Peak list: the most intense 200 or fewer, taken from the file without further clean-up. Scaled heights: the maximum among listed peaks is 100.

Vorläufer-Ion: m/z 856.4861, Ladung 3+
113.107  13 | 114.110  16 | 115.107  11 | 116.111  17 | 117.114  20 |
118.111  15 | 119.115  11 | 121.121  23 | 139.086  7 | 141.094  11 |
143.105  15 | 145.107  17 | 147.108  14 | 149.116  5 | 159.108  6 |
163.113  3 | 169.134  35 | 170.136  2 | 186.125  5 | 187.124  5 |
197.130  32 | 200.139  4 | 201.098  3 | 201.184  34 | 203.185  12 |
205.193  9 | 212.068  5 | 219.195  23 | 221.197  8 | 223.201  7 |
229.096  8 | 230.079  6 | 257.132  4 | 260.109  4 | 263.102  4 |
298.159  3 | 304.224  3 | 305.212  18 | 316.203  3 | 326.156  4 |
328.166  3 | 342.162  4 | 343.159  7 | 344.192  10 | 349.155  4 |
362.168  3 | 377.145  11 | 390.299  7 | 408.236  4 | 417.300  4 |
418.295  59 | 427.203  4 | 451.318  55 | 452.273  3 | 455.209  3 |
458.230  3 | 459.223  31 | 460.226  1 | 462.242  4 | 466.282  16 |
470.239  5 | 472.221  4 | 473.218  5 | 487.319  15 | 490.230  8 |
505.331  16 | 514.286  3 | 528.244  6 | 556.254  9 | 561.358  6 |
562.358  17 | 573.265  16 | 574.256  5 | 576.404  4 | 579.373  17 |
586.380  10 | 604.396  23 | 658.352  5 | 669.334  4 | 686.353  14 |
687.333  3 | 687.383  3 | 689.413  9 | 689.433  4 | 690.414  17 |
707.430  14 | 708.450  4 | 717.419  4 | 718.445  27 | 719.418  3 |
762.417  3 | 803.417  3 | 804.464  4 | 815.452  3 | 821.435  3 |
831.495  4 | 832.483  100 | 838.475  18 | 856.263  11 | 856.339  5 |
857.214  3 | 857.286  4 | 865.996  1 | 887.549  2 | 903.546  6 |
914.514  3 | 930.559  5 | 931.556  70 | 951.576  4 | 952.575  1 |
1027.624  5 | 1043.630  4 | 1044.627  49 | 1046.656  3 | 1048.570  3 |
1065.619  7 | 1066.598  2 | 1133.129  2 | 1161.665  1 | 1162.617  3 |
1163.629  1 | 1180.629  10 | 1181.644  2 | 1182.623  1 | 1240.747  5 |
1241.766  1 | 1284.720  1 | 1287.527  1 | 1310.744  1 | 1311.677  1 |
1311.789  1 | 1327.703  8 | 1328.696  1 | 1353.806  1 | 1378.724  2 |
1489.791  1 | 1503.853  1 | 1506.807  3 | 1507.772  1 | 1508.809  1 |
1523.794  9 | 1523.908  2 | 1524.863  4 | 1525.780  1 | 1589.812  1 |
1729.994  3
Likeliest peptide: (+304.21)-ISVNNVLPVFDNLMQQK(+304.21)
Certainty: secure, 99%
Lower-ranked matches: n/a
Modified residues: an iTRAQ 8-plex tag on the N-terminus and an iTRAQ 8-plex tag on K17; Share of listed intensity explained: 67%; Precursor neutral mass: 2566.436 Da; Order not shown by the fragments: P8-V9
Peak assignments:
- 451.318: y1 +K(+304.21)
- 579.373: y2 +Q
- 707.430: y3 +Q
- 838.475: y4 +M
- 951.576: y5 +L
- 1065.619: y6 +N
- 1180.629: y7 +D
- 1327.703: y8 +F
- 1523.794: y10 +PV
- 762.417: y10++
- 418.295: b1 +(+304.21)-I
- 505.331: b2 +S
- 604.396: b3 +V
- 718.445: b4 +N
- 832.483: b5 +N
- 931.556: b6 +V
- 1044.627: b7 +L
- 1240.747: b9 +PV
- 1729.994: b13
- 562.358: y2-NH3
- 690.414: y3-NH3
- 821.435: y4-NH3
- 1048.570: y6-NH3
- 1162.617: y7-H2O
- 1506.807: y10-NH3
- 1066.598: y16-H2O++
- 487.319: b2-H2O
- 586.380: b3-H2O
- 815.452: b5-NH3
- 914.514: b6-NH3
- 1027.624: b7-NH3
- 390.299: a1
- 576.404: a3
- 169.134: PV-CO internal
- 197.130: PV internal
- 230.079: DN internal
- 263.102: FD internal
- 343.159: DNL internal
- 362.168: VFD internal
- 377.145: FDN internal
- 459.223: PVFD internal
- 490.230: FDNL internal
- 573.265: PVFDN internal
- 686.353: PVFDNL internal
- 305.212: intact tag
- 113.107: reporter
- 114.110: reporter
- 115.107: reporter
- 116.111: reporter
- 117.114: reporter
- 118.111: reporter
- 119.115: reporter
- 121.121: reporter
- 170.136: PV-CO internal isotope
- 460.226: PVFD internal isotope
- 952.575: y5 isotope
- 1163.629: y7-H2O isotope
- 1328.696: y8 isotope

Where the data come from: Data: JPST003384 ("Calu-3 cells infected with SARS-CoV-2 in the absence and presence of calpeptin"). Taxonomy: Homo sapiens. Recorded for this sample: strain: Calu-3; material: cells. Peptides were produced with trypsin as the protease. Run on TripleTOF 5600.